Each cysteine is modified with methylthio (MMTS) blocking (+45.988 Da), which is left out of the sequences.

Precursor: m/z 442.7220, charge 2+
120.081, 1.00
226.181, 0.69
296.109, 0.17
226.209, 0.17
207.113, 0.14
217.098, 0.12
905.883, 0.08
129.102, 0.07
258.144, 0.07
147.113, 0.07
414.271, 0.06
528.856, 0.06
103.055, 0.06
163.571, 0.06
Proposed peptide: KEFAICK - 90%
Mass error: -0.2 ppm | Matched intensity: 49% | Bond coverage: 3 of 6 | Source protein: Isoform 2 of Reticulocalbin-2 (RCN2, Q14257-2) | Residues: 149-155 | Organism: Homo sapiens | Neutral mass: 883.429 Da | Order taken from the database: K1-E2, F3-I5
Assigned peaks: y1 +K 147.113; y2 +C 296.109; b2 +KE 258.144; y1-H2O 129.102; F immonium 120.081

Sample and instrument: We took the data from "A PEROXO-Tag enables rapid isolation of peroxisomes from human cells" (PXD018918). Species sampled: Homo sapiens. Sample details: strain: HEK293T; material: whole-cell lysate; extract: none (whole-cell digest); pool: Control-PEROXO and HA-PEROXO cells combined, high pH fractionated. Digested with trypsin. The mass spectrometer used for acquisition was Q Exactive HF-X.